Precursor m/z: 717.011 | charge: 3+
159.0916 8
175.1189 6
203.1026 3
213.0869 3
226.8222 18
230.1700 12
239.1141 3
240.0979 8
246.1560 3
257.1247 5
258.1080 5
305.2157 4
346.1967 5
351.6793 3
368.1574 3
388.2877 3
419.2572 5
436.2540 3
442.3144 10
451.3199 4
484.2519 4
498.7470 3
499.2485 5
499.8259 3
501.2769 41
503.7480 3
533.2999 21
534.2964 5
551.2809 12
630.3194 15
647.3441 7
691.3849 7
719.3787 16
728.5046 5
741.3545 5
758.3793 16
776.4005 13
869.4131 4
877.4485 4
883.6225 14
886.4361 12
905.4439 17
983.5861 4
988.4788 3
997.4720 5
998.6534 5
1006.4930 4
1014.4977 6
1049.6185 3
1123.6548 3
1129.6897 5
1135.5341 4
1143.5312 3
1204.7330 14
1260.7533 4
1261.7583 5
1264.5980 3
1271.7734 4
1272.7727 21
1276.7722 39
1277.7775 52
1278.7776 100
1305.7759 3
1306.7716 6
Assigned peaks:
175.1189  y1
246.1560  y2
501.2769  y5
630.3194  y6
758.3793  y7
886.4361  y8
1014.4977  y9
1143.5312  y10
419.2572  b1
533.2999  b2
719.3787  b3
776.4005  b4
905.4439  b5
1006.4930  b6
1135.5341  b7
484.2519  y5-NH3
741.3545  y7-NH3
869.4131  y8-NH3
997.4720  y9-NH3
498.7470  y9-H2O++
988.4788  b6-H2O
691.3849  a3
877.4485  a5
159.0916  imm W
305.2157  cleaved tag
Best hit: [+304.2071]-NNWGQ[+0.9840]TEQQQEPSAAR
Posterior probability: 0.99
Alternative assignments: n/a
Bond coverage: 13 of 15
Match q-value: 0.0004

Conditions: Peptides were produced with trypsin as the protease. MS/MS acquired on Orbitrap Fusion Lumos.